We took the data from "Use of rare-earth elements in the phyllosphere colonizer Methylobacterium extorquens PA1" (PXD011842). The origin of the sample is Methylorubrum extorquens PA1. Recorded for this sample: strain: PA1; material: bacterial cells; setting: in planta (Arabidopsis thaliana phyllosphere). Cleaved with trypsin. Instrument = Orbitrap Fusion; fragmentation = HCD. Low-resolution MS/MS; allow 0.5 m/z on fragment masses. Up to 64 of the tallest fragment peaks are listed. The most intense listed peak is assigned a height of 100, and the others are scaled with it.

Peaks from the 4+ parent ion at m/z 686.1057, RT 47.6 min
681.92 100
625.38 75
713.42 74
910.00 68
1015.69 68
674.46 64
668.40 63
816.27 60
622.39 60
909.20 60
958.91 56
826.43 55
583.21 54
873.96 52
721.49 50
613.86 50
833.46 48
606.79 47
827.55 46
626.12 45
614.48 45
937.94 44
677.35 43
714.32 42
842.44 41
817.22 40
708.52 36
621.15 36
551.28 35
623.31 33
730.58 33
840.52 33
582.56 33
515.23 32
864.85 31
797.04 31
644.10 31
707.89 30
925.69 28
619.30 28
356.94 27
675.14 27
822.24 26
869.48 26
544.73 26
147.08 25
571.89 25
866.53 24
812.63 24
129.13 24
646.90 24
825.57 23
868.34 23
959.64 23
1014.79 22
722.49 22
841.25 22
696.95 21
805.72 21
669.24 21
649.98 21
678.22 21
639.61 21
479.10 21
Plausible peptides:
1. RGDADVVLVHDRPAEDKFVAEGFAK, near certain
Modified residues: none
Formula: C121H189N35O38
Precursor mass error: +0.2 ppm
Share of listed intensity explained: 41%
Backbone bonds with an ion: 13 of 24
Observed mass: 2740.394 Da
Fragment matches: a1 or y1-18 129.13, y1 147.08, b5 515.23, b15^3+ 544.73, y5 551.28, b6 614.48, y6 622.39, y17^3+ 639.61, y18^3+ 677.35, parent-18^4+ 681.92, b7 713.42, b7 isotope 714.32, y7 721.49, y7 isotope 722.49, b15^2+ 816.27, b8 826.43, y15^2+ 840.52, b23^3+ 842.44, y8 868.34, y16^2+ 909.20, b9 925.69, b17^2+ 937.94, y17^2+ 958.91